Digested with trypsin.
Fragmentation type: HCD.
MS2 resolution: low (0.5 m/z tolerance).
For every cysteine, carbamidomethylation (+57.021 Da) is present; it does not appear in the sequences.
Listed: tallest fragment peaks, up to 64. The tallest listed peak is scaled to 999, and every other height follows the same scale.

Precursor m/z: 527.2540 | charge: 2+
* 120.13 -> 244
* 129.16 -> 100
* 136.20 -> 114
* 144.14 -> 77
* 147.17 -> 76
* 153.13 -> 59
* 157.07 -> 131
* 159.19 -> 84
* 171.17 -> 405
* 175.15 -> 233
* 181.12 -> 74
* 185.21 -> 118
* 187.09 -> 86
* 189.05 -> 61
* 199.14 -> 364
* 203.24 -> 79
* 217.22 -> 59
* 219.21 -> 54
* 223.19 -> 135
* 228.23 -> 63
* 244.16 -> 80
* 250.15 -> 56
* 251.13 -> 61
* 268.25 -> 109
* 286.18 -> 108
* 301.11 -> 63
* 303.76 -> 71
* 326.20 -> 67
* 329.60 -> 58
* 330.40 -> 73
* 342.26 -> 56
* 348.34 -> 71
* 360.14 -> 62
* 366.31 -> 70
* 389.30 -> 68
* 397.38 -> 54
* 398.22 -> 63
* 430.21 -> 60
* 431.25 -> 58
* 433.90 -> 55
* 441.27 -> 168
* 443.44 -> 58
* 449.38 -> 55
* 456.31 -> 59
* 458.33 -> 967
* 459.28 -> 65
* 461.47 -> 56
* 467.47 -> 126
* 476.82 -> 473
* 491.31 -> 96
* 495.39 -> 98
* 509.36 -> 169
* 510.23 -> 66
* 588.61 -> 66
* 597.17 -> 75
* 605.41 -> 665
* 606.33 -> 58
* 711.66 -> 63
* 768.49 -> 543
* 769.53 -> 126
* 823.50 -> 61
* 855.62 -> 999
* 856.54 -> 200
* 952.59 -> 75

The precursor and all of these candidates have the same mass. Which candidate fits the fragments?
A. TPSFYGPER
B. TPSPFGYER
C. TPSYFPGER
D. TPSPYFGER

Final answer: C, TPSYFPGER. For the b and y ions, the match counts are 9 for A, 9 for B, 11 for C and 8 for D.

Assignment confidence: secure
Peak annotations:
120.13 → imm(F)
136.20 → imm(Y)
171.17 → a2
175.15 → y1
181.12 → b2-H2O
199.14 → b2
268.25 → b3-H2O
286.18 → b3
441.27 → y4-NH3
449.38 → b4
458.33 → y4
459.28 → y4 isotope
476.82 → y8²⁺
605.41 → y5
606.33 → y5 isotope
768.49 → y6
769.53 → y6 isotope
855.62 → y7
856.54 → y7 isotope
952.59 → y8